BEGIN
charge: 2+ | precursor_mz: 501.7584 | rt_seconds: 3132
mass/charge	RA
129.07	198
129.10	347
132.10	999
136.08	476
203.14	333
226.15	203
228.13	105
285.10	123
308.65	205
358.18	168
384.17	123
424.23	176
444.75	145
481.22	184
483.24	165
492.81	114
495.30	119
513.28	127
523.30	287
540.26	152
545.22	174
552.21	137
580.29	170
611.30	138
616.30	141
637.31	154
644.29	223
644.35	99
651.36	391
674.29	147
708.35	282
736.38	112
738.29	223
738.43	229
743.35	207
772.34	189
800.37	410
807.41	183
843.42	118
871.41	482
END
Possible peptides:
1) YPHM(+15.99)VVGAL - very strong
PTMs: oxidation on M4
Molecular formula: C46H71N11O12S
Precursor error: +1.8 ppm
Explained intensity: 53%
Bonds covered: 5 of 8
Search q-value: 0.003
Protein: Lysosomal Pro-X carboxypeptidase (PRCP, P42785)
Species: Homo sapiens
Observed mass: 1001.502 Da
Peak annotations: 132.10 y1; 871.41 b8; 136.08 immonium Y; 800.37 b7; 203.14 y2; 644.29 b5; 743.35 b6; 481.22 b4-CH4SO; 807.41 b8-CH4SO; 545.22 b4; 580.29 b5-CH4SO; 483.24 internal HM(+15.99)VV; 637.31 internal PHM(+15.99)VVG; 616.30 a5; 384.17 internal HM(+15.99)V; 843.42 a8; 736.38 b7-CH4SO; 228.13 internal VGA

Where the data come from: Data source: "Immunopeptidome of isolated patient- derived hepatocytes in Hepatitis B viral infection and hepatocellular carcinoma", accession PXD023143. Source species: Homo sapiens. Sample conditions: extract: HLA-I bound peptides (immunoprecipitation). Digestion enzyme: none used. Fragmentation was carried out by HCD, with Orbitrap Fusion Lumos as the instrument.